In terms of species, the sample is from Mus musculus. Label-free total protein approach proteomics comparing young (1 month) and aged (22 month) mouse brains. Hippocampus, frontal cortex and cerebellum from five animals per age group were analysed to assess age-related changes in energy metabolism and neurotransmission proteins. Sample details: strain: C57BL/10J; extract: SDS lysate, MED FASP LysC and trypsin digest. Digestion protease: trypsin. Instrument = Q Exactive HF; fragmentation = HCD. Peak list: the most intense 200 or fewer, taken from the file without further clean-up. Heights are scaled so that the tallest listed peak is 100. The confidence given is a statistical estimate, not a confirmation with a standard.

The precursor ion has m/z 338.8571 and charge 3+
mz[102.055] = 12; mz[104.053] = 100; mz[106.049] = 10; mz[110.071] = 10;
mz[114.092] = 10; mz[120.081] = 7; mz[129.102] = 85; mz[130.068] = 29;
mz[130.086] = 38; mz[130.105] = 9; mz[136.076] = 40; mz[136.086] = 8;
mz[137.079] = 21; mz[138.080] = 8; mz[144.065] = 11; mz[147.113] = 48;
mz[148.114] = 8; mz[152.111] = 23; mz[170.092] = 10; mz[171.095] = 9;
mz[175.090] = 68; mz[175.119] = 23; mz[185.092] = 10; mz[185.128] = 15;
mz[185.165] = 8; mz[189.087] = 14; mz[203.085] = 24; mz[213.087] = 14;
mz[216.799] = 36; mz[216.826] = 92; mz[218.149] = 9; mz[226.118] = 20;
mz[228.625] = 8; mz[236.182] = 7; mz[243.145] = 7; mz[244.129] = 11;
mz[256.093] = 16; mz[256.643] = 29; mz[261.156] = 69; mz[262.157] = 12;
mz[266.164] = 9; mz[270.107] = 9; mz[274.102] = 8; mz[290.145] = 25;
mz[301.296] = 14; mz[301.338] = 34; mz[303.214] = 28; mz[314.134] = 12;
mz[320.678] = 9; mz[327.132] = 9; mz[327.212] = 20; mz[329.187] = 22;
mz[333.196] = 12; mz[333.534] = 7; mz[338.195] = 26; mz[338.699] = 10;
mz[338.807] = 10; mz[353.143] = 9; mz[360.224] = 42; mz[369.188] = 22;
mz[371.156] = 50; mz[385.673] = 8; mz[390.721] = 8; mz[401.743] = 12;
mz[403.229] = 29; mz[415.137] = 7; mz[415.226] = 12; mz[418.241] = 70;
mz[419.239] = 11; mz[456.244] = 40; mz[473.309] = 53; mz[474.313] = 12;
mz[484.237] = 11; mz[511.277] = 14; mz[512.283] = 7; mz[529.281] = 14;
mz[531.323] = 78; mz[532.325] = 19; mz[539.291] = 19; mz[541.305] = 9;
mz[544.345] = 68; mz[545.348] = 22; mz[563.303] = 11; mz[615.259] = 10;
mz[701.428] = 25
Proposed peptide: PDTGIIDRK
Probability correct: 99%
Alternatives: none
Monoisotopic mass: 1013.5506 Da
Protein: Mitochondrial amidoxime reducing component 2 (Mtarc2, Q922Q1)
Location: 281-289
Taxon: Mus musculus
Observed mass: 1013.549 Da
Peptide ends: one end was not made by the enzyme
Peak identities:
mz,ion
129.10,y_1-H2O
531.32,y_4
418.24,y_3
371.16,b_4
147.11,y_1
456.24,a_5
130.09,y_1-NH3
303.21,y_2
701.43,y_6
152.11,y_2^2
532.33,y_4 M+1
256.09,int(DTG-H2O)
213.09,b_2
401.74,y_7^2
314.13,b_3
484.24,b_5
185.09,a_2
353.14,b_4-H2O
130.11,y_1-H2O M+1
266.16,y_4^2
274.10,int(DTG)
148.11,y_1 M+1